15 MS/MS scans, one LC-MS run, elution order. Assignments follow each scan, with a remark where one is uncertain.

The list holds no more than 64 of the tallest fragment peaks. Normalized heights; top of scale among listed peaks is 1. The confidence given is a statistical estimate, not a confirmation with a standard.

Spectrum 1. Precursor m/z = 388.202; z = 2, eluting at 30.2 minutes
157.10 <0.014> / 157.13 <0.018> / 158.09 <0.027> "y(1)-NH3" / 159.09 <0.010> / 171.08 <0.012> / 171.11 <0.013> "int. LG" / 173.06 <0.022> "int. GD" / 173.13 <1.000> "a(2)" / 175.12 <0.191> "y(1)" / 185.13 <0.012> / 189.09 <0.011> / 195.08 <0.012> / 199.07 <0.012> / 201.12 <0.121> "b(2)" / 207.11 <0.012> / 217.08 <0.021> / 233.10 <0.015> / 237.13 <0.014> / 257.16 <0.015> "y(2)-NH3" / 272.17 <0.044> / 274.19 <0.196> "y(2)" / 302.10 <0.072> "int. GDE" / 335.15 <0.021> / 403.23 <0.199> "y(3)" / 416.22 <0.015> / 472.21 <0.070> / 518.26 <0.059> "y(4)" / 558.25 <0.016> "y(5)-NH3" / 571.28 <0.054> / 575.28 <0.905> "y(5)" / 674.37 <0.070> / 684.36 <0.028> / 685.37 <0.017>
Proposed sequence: SLGDEVR
Match confidence: 90%

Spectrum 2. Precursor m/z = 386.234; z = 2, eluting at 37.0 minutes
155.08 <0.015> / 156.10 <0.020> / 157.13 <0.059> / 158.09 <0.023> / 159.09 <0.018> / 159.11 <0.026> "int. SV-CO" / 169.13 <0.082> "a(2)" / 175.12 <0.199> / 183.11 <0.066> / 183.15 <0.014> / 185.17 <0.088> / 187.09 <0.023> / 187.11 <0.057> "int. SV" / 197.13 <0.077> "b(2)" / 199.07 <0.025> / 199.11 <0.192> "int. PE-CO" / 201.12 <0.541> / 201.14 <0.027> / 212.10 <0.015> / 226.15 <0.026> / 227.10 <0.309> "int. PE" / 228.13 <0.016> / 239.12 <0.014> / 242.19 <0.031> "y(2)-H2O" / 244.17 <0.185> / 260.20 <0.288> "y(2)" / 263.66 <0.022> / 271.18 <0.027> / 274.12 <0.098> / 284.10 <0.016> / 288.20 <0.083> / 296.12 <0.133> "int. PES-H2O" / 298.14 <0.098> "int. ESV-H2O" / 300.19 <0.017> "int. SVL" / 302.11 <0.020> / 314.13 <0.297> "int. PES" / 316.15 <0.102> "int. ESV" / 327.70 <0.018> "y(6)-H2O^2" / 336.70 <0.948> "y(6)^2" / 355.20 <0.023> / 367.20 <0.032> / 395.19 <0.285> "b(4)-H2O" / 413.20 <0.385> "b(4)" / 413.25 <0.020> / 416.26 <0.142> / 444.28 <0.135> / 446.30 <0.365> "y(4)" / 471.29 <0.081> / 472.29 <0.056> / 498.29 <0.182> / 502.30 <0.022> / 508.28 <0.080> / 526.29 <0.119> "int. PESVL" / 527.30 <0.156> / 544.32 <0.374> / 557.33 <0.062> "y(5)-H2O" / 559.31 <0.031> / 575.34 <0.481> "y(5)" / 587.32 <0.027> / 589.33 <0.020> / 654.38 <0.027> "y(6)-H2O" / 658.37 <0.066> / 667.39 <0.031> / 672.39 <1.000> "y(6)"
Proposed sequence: VPESVLK
Match confidence: 85%
Alternatives: something else, probability 15%

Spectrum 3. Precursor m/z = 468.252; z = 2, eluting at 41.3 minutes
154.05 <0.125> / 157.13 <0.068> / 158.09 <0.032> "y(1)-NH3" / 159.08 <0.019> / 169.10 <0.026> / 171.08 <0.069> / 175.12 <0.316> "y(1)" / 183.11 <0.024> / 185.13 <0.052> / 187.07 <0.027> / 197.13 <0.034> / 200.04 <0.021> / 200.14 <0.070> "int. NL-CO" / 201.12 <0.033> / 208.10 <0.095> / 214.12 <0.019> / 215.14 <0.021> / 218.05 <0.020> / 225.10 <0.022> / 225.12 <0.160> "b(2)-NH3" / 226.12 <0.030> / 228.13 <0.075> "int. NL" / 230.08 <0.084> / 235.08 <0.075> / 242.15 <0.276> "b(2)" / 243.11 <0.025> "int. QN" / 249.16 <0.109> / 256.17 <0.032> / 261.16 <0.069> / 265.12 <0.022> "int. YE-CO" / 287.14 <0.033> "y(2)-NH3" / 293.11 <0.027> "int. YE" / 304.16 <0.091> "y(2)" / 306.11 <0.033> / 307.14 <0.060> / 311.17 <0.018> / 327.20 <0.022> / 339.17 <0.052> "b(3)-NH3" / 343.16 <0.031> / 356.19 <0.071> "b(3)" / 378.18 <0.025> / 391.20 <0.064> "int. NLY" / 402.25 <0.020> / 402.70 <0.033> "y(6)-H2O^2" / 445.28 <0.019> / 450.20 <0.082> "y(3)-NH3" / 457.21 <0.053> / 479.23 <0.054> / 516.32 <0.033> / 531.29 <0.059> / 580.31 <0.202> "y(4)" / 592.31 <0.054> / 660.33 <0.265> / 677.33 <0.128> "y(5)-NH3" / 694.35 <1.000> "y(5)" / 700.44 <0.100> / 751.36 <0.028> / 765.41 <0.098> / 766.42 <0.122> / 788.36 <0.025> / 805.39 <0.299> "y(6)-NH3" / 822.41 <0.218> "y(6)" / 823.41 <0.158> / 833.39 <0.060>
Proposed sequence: LQNLYER
Match confidence: 90%

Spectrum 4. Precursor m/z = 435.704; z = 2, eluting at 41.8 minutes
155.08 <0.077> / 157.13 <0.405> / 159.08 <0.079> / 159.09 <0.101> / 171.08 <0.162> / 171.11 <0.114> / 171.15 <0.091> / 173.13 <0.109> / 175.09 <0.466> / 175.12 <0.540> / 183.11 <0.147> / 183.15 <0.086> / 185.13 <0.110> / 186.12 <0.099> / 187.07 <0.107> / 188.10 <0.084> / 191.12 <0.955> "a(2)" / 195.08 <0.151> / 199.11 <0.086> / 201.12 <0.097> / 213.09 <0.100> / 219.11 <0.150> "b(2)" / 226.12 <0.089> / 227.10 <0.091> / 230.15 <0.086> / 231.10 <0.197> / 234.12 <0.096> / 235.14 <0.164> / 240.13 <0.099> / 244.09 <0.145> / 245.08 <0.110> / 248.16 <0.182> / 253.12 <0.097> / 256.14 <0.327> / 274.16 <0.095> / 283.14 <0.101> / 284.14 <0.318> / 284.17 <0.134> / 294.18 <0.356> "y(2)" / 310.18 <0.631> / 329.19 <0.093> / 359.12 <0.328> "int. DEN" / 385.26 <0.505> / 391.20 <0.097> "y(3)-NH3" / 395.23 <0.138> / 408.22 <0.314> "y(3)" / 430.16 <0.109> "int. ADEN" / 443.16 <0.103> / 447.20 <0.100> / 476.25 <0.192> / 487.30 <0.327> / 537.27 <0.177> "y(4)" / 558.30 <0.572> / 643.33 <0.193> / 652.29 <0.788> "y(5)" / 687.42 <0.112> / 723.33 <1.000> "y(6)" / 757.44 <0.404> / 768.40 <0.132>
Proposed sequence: FADENFK
Match confidence: 85%
Alternatives: something else, probability 15%

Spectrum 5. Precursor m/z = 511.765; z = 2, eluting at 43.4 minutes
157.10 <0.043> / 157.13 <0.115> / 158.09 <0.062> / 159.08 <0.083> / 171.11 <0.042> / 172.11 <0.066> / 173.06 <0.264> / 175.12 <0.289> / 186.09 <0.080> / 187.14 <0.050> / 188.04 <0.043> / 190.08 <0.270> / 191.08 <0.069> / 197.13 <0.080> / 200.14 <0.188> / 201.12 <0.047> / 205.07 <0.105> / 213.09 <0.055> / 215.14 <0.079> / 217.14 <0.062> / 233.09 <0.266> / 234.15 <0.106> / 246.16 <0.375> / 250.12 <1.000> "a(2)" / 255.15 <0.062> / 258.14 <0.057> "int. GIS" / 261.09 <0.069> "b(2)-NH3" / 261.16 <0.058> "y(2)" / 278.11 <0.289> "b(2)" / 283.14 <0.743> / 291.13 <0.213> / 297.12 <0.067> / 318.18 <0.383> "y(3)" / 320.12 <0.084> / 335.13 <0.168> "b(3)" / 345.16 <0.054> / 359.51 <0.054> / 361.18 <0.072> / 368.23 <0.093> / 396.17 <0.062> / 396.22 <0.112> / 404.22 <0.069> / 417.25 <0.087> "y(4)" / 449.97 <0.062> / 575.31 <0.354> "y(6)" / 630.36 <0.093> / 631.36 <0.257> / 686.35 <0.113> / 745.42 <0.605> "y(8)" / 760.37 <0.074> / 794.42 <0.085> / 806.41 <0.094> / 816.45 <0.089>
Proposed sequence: NYGISAVGNK
Match confidence: 90%

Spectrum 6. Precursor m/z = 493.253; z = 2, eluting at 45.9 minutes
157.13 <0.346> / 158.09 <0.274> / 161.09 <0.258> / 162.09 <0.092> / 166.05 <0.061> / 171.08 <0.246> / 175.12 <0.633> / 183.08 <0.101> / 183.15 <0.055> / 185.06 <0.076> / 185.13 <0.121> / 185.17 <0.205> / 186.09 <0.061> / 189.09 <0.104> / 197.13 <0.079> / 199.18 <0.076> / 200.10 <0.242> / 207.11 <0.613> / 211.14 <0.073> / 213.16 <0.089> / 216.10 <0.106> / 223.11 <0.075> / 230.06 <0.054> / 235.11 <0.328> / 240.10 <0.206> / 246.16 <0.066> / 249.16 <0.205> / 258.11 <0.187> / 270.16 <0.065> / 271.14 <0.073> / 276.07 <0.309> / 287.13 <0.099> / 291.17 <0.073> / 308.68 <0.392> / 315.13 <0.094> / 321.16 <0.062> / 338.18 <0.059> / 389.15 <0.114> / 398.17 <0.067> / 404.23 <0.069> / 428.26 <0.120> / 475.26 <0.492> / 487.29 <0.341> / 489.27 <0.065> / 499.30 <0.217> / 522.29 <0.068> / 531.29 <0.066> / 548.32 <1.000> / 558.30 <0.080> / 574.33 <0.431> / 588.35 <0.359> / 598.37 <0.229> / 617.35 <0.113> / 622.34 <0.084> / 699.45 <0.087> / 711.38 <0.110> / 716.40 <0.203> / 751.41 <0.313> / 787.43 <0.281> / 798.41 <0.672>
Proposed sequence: none found

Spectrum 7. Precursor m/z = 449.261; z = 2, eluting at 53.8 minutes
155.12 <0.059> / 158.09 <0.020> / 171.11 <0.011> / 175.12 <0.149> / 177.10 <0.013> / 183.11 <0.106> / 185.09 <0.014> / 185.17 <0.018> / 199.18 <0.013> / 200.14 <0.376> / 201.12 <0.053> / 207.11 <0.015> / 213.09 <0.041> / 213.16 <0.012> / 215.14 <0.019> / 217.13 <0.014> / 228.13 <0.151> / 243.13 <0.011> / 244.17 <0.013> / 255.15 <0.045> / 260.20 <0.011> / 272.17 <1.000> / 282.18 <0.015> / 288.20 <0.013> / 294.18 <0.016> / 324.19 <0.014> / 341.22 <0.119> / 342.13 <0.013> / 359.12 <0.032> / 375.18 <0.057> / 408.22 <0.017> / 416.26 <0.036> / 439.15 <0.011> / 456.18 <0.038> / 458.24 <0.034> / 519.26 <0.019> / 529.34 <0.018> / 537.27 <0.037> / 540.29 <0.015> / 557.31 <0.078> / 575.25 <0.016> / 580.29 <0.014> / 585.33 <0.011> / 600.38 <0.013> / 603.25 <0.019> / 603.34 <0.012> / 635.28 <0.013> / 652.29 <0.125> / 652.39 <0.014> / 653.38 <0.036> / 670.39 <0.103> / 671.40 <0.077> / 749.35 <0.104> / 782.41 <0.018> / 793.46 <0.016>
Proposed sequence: no peptide assigned

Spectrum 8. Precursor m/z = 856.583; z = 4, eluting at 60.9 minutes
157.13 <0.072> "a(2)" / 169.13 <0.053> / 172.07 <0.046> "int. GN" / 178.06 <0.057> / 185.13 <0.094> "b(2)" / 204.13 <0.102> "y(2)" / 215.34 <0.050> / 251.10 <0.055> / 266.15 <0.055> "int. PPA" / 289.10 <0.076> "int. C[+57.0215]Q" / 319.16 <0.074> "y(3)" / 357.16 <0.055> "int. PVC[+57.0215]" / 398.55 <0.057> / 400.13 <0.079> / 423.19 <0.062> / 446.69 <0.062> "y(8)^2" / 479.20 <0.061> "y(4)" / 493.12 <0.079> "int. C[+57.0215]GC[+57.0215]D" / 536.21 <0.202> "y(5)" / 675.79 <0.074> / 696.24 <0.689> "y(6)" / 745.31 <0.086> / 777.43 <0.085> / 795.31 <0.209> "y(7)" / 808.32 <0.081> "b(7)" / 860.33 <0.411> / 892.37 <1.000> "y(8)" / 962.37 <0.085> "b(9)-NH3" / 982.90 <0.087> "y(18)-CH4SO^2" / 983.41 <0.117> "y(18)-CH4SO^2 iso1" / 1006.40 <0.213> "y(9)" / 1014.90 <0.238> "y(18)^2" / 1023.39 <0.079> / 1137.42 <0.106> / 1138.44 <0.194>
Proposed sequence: IATDM[+15.9949]MEGNC[+57.0215]QQPPAM[+15.9949]C[+57.0215]TADYNPVC[+57.0215]GC[+57.0215]DGK
Match confidence: 45%
Alternatives: IATDMM[+15.9949]EGNC[+57.0215]QQPPAM[+15.9949]C[+57.0215]TADYNPVC[+57.0215]GC[+57.0215]DGK, probability 45%
Positional isomers that this scan does not fully resolve.

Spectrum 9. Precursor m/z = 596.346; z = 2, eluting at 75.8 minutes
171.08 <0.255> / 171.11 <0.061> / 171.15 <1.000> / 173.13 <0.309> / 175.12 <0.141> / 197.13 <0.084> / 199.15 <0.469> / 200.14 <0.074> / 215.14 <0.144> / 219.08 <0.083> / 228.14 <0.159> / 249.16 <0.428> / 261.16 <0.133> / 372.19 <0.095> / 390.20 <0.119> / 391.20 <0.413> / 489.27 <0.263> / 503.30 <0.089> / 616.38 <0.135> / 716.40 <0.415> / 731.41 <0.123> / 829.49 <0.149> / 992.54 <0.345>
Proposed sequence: no peptide assigned

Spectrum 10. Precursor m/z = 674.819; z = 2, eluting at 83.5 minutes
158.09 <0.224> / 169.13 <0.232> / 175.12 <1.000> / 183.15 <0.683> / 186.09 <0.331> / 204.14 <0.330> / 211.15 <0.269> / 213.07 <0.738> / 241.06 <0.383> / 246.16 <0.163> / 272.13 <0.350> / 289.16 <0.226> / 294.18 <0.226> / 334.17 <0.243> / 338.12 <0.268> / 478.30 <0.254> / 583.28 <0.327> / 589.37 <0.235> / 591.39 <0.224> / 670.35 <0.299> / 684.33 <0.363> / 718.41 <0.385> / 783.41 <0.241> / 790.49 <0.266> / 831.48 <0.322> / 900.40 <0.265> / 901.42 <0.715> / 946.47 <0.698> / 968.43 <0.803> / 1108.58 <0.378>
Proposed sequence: unassigned

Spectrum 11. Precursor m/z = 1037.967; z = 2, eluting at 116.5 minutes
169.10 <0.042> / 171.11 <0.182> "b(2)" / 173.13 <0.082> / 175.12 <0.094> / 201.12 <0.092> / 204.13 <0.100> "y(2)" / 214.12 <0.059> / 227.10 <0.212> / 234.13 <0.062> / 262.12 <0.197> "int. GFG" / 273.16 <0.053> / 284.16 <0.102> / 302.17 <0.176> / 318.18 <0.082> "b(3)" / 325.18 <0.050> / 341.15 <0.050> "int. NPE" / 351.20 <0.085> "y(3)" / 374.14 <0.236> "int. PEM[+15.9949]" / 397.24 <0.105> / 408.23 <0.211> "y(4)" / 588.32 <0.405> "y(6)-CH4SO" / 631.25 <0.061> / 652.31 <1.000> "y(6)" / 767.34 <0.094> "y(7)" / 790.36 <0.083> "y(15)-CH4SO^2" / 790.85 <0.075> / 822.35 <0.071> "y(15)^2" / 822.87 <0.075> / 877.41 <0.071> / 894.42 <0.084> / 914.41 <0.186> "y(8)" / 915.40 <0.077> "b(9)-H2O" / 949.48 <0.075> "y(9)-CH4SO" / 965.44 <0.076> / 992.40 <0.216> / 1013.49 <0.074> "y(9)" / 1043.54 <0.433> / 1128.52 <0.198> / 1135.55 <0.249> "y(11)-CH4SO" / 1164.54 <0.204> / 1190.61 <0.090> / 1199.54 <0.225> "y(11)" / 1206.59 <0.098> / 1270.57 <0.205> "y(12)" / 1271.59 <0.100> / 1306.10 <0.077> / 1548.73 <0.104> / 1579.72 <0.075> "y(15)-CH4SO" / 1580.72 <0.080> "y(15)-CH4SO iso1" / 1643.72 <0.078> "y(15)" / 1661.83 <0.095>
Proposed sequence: VAFNPEM[+15.9949]AGEVFDPM[+15.9949]GFGK
Match confidence: 99%

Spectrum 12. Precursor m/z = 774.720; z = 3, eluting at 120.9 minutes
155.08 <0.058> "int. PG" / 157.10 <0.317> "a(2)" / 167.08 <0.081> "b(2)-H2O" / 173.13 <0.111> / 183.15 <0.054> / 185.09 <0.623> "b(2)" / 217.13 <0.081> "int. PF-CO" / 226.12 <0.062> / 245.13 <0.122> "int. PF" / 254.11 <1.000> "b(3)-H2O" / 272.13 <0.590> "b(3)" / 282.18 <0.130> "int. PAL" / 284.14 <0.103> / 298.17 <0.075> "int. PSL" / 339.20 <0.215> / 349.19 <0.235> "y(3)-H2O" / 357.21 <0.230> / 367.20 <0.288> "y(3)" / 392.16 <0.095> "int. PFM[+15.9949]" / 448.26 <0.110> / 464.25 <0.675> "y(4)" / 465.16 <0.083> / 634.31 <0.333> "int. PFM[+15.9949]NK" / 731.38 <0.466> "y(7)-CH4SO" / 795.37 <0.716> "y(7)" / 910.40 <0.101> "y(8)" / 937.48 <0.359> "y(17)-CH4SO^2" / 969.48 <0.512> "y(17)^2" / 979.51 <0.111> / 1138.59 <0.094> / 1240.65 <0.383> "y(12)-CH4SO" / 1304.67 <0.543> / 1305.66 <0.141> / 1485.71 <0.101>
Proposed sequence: SPSLPFM[+15.9949]NKPALLDPSM[+15.9949]PGYK
Match confidence: 90%

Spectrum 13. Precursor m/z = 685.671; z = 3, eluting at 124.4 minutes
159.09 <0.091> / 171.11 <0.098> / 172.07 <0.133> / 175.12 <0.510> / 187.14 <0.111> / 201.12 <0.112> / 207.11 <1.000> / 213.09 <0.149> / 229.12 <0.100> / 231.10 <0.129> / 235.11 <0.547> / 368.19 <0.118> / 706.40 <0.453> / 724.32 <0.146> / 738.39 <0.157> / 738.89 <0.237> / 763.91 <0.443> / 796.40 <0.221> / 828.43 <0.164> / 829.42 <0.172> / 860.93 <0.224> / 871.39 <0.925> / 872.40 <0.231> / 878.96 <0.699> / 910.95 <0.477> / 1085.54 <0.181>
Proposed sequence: unidentified

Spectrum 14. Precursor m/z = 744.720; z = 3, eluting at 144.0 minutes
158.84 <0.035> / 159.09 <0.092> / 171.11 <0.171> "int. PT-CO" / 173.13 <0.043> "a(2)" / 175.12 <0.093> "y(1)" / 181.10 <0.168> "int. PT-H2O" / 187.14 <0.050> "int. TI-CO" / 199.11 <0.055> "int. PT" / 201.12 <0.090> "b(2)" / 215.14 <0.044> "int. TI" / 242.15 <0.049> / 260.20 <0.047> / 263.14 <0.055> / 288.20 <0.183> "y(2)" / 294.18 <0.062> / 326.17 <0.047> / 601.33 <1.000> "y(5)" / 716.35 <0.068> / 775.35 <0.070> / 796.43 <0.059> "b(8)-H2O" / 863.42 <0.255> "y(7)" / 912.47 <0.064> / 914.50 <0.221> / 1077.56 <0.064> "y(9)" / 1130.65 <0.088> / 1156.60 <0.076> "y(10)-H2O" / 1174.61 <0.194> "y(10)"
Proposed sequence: LSLDGNTILMPTIFDPSELR
Match confidence: 90%

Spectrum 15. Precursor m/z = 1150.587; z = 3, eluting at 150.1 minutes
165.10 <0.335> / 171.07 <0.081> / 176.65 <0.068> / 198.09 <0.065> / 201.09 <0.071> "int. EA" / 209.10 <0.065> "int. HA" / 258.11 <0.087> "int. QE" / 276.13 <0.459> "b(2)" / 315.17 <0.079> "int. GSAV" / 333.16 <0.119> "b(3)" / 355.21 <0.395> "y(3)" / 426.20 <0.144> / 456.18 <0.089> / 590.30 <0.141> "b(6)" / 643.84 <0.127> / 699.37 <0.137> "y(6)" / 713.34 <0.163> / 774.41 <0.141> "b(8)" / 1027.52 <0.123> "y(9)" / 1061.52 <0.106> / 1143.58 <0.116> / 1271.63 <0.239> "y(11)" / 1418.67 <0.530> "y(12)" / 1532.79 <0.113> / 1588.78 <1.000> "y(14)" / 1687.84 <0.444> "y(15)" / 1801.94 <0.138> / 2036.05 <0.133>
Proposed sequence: FQGSAVLALQEAAEAYLVGLFEDTNLC[+57.0215]AIHAK
Match confidence: 90%

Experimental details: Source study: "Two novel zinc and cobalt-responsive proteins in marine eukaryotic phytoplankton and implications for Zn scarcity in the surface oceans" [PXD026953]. The study asks how marine diatoms respond at the proteome level to scarce zinc and cobalt, and identifies two Zn/Co responsive proteins (ZCRP-A and ZCRP-B). In this dataset, Thalassiosira pseudonana cultures grown with added zinc (no cobalt) or with a range of added cobalt (no zinc) were analysed by label-free global proteomics. Recorded for this sample: organism: Thalassiosira pseudonana; strain: CCMP1335; material: whole cells; treatment: cobalt added (no zinc); time: log phase; medium: EDTA-buffered trace metal seawater medium. Protein cleavage by trypsin. Note that the instrument was Q Exactive.